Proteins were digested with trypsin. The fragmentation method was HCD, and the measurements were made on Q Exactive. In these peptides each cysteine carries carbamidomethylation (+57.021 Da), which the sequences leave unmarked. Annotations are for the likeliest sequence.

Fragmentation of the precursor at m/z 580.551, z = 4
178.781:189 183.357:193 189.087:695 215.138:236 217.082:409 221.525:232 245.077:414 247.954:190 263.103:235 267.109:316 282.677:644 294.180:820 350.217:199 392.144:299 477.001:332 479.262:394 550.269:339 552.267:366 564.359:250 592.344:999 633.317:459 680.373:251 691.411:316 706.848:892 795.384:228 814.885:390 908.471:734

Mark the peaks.
- y2, 294.18
- y4, 552.27
- y6, 795.38
- y7, 908.47
- y10(2+), 633.32
- y11(2+), 706.85
- y13(2+), 814.89
- b3, 350.22
- b4, 479.26
- b5, 592.34
- b6, 691.41
- internal SE-CO, 189.09
- internal SE, 217.08
- internal DE, 245.08
- internal FD, 263.10
- internal HE, 267.11
- internal EFD, 392.14

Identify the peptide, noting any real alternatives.
VLHELVSEFDELLDKEEFK 99%

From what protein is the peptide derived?
adenylate cyclase (TRIADDRAFT_31746, B3S9N0, Trichoplax adhaerens), residues 960 to 978.

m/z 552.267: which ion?
Ion: y4. m/z: 552.267. Corresponds to the last 4 residues (EEFK), charge 1+.

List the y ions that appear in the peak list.
y2, y4, y6, y7, y10, y11 and y13.